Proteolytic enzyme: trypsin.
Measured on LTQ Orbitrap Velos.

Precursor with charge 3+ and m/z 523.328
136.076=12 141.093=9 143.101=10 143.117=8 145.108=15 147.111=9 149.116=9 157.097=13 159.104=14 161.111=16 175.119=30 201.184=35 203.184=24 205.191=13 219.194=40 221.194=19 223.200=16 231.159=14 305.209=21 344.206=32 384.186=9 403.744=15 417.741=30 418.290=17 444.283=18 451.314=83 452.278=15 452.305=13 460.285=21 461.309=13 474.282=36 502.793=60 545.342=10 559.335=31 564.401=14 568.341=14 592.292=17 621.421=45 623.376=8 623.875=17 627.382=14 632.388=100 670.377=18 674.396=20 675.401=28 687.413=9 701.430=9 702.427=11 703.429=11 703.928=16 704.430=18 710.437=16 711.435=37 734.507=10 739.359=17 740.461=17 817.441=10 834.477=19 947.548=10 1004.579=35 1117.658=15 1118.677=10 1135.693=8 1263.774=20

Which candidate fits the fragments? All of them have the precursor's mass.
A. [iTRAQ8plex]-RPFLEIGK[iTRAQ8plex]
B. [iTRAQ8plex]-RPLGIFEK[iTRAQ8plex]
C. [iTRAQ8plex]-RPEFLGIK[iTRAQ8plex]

Choose C, [iTRAQ8plex]-RPEFLGIK[iTRAQ8plex].

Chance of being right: 0.99
Peak identities: 231.159 b1++, 305.209 cleaved tag, 344.206 b3++, 417.741 b4++, 451.314 y1+, 461.309 b1+, 474.282 b5++, 502.793 b6++, 559.335 b7++, 564.401 y2+, 621.421 y3+, 670.377 b3-NH3+, 687.413 b3+, 734.507 y4+, 817.441 b4-NH3+, 834.477 b4+, 947.548 b5+, 1004.579 b6+, 1117.658 b7+